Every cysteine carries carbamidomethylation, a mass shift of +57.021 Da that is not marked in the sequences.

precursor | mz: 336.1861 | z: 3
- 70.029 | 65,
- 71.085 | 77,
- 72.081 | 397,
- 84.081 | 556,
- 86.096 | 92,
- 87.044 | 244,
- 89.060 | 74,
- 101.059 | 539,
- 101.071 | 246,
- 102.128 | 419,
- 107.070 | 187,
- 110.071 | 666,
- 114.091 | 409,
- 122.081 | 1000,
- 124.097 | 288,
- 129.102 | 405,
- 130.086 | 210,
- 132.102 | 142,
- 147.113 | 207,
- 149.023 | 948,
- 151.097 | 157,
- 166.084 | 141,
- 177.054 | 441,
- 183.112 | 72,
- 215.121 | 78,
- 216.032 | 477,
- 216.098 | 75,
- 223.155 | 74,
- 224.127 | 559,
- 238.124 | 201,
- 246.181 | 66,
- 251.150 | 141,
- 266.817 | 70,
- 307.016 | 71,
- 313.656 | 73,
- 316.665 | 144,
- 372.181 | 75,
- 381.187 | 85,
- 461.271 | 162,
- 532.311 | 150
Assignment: HISHASQVK, 99%
Modifications: none
Theoretical neutral mass: 1005.5356 Da
Cleavages seen: 5 of 8
Explained peaks:
mz,ion
72.08,imm. V
84.08,imm. K-NH3
86.10,imm. L/I
101.07,imm. Q
110.07,imm. H
129.10,y1-H2O
130.09,y1-NH3
147.11,y1
223.16,a2
238.12,b4++
246.18,y2
251.15,b2
372.18,b7-H2O++
381.19,b7++
461.27,y4
532.31,y5

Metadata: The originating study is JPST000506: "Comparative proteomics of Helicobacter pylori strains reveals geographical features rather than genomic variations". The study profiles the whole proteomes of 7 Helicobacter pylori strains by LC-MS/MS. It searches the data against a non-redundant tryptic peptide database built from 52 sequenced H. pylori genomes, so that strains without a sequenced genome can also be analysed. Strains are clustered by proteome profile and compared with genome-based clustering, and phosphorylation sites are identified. The sample: organism: Helicobacter pylori. Proteolytic enzyme: trypsin.